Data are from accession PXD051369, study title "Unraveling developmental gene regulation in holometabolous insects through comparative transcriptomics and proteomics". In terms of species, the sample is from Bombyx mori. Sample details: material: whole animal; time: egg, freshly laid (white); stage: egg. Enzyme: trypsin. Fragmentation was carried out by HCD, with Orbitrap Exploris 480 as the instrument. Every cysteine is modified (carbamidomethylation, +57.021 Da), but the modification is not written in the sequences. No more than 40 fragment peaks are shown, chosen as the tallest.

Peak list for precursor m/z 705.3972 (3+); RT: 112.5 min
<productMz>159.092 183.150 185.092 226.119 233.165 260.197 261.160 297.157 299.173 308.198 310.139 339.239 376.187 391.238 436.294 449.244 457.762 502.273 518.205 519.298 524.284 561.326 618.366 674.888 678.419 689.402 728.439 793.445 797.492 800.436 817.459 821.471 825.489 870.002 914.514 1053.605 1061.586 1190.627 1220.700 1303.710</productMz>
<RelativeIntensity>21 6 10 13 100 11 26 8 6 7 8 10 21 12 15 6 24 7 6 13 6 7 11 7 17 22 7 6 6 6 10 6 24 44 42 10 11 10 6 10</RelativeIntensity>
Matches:
1) FLDPPLKLEFPQAVQMLK | 99%
Mods: none
Formula: C101H160N22O25S
Theoretical neutral mass: 2113.1646 Da
Error: +2.5 ppm
Matched intensity: 84%
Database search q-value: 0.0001
Taxon: Bombyx mori
Order taken from the database: F1-L2, P5-K7, L17-K18
Annotated peaks: 260.197 -> y_2; 391.238 -> y_3; 519.298 -> y_4; 618.366 -> y_5; 689.402 -> y_6; 817.459 -> y_7; 914.514 -> y_8; 457.762 -> y_8++; 1061.586 -> y_9; 1190.627 -> y_10; 1303.710 -> y_11; 821.471 -> y_14++; 870.002 -> y_15++; 261.160 -> b_2; 376.187 -> b_3; 1053.605 -> b_9; 502.273 -> y_4-NH3; 800.436 -> y_7-NH3; 449.244 -> y_8-NH3++; 233.165 -> a_2; 226.119 -> PQ internal; 297.157 -> PQA internal; 299.173 -> QAV internal; 308.198 -> PPL internal; 310.139 -> DPP internal; 339.239 -> PLK internal; 436.294 -> PPLK internal; 524.284 -> PQAVQ internal; 678.419 -> PPLKLE internal; 728.439 -> PLKLEF internal